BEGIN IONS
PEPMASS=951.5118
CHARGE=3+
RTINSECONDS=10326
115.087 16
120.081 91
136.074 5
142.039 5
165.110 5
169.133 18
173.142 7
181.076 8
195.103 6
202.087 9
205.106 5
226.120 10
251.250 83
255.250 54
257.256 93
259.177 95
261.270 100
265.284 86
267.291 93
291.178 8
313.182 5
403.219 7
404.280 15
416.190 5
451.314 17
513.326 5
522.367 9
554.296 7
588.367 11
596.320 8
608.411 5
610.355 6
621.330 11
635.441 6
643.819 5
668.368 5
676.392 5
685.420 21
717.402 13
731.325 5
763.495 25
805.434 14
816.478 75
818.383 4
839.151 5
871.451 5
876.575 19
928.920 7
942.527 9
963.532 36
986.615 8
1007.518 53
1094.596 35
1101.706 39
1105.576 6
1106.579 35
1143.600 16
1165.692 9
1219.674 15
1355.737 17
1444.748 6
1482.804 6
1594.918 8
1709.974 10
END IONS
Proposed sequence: [TMTpro]-VPSEVFMFLQQVNSQEFSK[TMTpro]
Match confidence: firm, 99%
Mods: a TMTpro tag on the N-terminus and a TMTpro tag on K19 | Molecular formula: C118[13C]14H204N26[15N]4O37S | Calculated mass: 2851.5075 Da | Mass error: +2.1 ppm | Backbone bonds with an ion: 11 of 18 | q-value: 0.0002 | Residues whose order the peaks leave open: P2-S3, F8-Q10, Q11-V12, N13-S14, Q15-E16, F17-S18
Peaks accounted for: immonium F 120.081 | b1 404.280 | y1 451.314 | b3 588.367 | y3 685.420 | b4 717.402 | b5 816.478 | y12-NH3^2 871.451 | y5 942.527 | b6 963.532 | b7 1094.596 | y7 1143.600 | b10 1482.804

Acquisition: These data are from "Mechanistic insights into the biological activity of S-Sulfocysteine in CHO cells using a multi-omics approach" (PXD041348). The sample was obtained from Cricetulus griseus. Sample details: run type: fraction series; strain: CHO-K1 GS; material: cells; extract: tryptic peptides, high pH reversed-phase fraction; fraction: fraction 4. Protein cleavage by trypsin. Measurements were performed with timsTOF Pro as the instrument.